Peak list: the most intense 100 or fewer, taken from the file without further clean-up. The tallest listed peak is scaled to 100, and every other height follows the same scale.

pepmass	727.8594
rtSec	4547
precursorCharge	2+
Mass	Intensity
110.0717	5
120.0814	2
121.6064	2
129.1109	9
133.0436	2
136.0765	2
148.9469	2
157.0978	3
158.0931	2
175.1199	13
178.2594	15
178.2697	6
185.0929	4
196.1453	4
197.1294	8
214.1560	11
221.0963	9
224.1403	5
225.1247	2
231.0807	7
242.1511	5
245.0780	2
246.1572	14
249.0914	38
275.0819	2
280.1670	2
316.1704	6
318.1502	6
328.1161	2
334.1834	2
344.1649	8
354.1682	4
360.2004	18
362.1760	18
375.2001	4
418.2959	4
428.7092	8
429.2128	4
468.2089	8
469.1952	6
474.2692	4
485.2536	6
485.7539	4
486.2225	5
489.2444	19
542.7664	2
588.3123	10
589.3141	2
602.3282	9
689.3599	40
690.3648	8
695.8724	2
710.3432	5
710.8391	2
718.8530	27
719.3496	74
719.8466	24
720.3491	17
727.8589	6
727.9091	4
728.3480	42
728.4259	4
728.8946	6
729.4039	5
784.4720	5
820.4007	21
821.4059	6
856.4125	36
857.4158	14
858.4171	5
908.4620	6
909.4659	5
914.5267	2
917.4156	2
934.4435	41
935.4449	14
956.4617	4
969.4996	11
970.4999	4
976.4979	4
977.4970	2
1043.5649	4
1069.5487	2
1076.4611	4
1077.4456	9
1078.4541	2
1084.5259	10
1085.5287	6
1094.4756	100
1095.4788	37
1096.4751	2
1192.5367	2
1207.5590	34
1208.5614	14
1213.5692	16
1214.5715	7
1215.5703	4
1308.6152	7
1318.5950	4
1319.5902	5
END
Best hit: QLEDIHMNVEAR
ID confidence: confident, 99%
Runners-up: -
Modified residues: none
Chemical formula: C60H99N19O21S
Theoretical neutral mass: 1453.6984 Da
Precursor error: +4.0 ppm
Backbone bonds with an ion: 10 of 11
Source protein: Argininosuccinate lyase (argH, Q2K3P2)
Residues: 90-101
Fragment assignments: 110.07 (Imm-H), 158.09 (y1-17), 175.12 (y1), 214.16 (a2), 224.14 (b2-18), 225.12 (b2-17), 242.15 (b2), 246.16 (y2), 354.17 (b3-17), 375.20 (y3), 428.71 (y7^2+), 429.21 (y7^2+ iso1), 468.21 (b4-18), 469.20 (b4-17), 474.27 (y4), 485.25 (y8^2+), 485.75 (y8^2+ iso1), 486.22 (b4), 542.77 (y9^2+), 588.31 (y5), 589.31 (y5 iso1), 718.85 (p-18^2+), 719.35 (y6), 720.35 (y6 iso1), 727.86 (p^2+), 856.41 (y7), 857.42 (y7 iso1), 858.42 (y7 iso2), 969.50 (y8), 970.50 (y8 iso1), 1084.53 (y9), 1085.53 (y9 iso1), 1192.54 (b10-17), 1213.57 (y10), 1214.57 (y10 iso1), 1215.57 (y10 iso2)
Likely co-fragmented peptide: M[Oxidation]TIC[Carbamidomethyl]NMSIEGGAR (2+, m/z 728.33): 249.09 (b2), 360.20 (y4), 362.18 (b3), 489.24 (y5), 602.33 (y6), 689.36 (y7), 820.40 (y8), 934.44 (y9), 1094.48 (y10), 1207.56 (y11), 1308.62 (y12)

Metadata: Species sampled: Rhizobium etli CFN 42. Conditions of this sample: strain: CFN42; material: bacteroids from root nodules; setting: symbiosis with Phaseolus vulgaris; time: 18 days post-inoculation. Proteins were cut into peptides with trypsin. Tandem mass spectra were obtained on LTQ by means of HCD fragmentation.